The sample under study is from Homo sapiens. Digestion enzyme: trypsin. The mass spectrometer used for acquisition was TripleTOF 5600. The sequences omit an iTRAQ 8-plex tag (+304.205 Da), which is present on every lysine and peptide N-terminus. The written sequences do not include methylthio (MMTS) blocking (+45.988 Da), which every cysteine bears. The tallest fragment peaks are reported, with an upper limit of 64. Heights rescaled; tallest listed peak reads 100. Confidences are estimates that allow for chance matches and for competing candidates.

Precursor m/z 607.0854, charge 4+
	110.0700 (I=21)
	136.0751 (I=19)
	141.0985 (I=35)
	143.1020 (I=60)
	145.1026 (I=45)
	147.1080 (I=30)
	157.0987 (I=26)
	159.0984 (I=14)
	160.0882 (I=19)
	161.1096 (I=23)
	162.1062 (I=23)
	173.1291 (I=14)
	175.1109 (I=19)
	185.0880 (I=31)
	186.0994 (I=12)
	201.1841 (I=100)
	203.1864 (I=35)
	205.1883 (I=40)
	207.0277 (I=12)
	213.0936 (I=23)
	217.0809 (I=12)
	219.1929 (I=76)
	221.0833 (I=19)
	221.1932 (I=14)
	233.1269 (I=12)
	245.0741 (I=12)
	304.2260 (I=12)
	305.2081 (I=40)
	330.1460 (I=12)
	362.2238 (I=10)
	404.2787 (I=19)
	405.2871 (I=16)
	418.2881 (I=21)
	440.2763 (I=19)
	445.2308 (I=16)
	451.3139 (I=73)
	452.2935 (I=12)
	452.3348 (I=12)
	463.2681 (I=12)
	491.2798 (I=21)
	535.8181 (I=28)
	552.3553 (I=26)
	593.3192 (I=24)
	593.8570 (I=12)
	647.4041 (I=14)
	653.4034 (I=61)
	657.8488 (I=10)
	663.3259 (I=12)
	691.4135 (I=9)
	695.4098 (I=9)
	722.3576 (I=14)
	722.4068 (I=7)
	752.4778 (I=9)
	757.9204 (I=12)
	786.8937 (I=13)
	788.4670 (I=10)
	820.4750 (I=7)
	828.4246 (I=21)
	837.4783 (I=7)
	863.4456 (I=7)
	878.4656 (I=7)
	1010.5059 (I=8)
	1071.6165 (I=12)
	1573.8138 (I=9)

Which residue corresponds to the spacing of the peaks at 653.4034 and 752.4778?
Spacing 99.0744 -> valine (V), residue mass 99.0684.

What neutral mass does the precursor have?
2424.312 Da, from (m/z − 1.00728) × 4.

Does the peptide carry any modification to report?
The answer is no.

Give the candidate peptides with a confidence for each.
GEFKDEEETVTTK (firm)

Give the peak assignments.
451.3139 (y1), 653.4034 (y3), 305.2081 (whole tag), 535.8181 (b4^2), 552.3553 (y2), 491.2798 (b2), 828.4246 (b9-H2O^2), 786.8937 (b8^2), 463.2681 (a2), 657.8488 (b6^2), 362.2238 (b1), 752.4778 (y4)

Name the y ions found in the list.
y1, y2, y3 and y4.

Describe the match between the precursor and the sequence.
By calculation the m/z is 607.0861, which means an error of -1.1 ppm.

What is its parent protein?
Clathrin interactor 1 (CLINT1, Q14677), residues 248 to 260.